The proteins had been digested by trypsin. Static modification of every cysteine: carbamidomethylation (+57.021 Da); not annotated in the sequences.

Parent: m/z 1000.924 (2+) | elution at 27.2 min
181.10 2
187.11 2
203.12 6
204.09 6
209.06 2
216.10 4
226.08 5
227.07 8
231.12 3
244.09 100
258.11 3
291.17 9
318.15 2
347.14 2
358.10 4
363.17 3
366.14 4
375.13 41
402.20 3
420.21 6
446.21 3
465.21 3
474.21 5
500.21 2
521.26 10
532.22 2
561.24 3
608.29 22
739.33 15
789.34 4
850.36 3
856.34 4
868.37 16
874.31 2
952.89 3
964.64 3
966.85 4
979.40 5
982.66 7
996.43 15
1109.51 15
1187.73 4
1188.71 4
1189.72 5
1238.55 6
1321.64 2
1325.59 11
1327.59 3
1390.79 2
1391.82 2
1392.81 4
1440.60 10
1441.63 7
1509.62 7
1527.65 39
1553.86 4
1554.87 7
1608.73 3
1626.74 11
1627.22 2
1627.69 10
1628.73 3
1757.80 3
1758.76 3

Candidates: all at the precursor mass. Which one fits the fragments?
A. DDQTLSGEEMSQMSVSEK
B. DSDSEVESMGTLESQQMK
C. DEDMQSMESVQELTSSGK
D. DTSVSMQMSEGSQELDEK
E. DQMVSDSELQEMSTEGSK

Selected: E, DQMVSDSELQEMSTEGSK.

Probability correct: 99%
Peak identities: b2 244.09, b3 375.13, y14 1527.65, y6 608.29, y8 868.37, y9 996.43, y7 739.33, y10 1109.51, y12 1325.59, y15 1626.74, y5 521.26, y13 1440.60, y3 291.17, b2-NH3 227.07, y14-H2O 1509.62, int MV-CO 203.12, y4 420.21, y11 1238.55, b4 474.21, b2-H2O 226.08, y9-NH3 979.40, b3-NH3 358.10, a2 216.10, a4 446.21, y8-H2O 850.36, b5 561.24, y15-H2O 1608.73, y4-H2O 402.20, int MV 231.12, int MVS 318.15, a3 347.14, b8-H2O 874.31, int VS 187.11